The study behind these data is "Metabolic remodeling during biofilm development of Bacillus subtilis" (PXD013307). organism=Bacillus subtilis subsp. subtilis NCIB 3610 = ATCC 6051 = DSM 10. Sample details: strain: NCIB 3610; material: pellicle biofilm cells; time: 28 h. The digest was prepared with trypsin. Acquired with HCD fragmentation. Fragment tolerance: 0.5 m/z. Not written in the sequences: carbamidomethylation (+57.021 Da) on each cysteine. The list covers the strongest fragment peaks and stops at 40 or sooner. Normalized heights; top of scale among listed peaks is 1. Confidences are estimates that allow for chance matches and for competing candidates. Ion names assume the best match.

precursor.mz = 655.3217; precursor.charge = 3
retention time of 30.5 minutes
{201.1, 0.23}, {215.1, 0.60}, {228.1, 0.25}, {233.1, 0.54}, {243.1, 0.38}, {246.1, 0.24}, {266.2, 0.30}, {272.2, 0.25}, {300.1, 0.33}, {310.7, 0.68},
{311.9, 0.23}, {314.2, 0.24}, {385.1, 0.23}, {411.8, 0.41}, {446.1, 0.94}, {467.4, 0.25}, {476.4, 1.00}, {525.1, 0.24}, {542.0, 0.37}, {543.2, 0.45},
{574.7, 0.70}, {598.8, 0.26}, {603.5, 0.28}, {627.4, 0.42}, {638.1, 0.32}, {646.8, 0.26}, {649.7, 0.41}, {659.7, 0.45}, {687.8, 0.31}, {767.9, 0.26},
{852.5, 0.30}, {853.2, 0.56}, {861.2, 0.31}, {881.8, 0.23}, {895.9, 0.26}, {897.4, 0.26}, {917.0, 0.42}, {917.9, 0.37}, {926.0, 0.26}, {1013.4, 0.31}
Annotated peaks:
310.7  y5(2+)
411.8  y7(2+)
476.4  y8(2+)
446.1  y11(3+)
861.2  y15(2+)
574.7  y15(3+)
926.0  y16(2+)
243.1  b2
300.1  b3
1013.4  b9
467.4  y8-H2O(2+)
215.1  a2
272.2  a3
767.9  y13-NH3(2+) or y13-H2O(2+)
649.7  parent-H2O(3+)
Candidates, best first:
- IEGITDLRDESDRTGMR	0.90
Modified residues: none
Chemical formula: C78H134N26O31S
Calculated monoisotopic mass: 1962.9429 Da
Precursor mass error: +0.2 ppm
Share of listed intensity explained: 47%
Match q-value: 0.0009
Protein's organism: Bacillus subtilis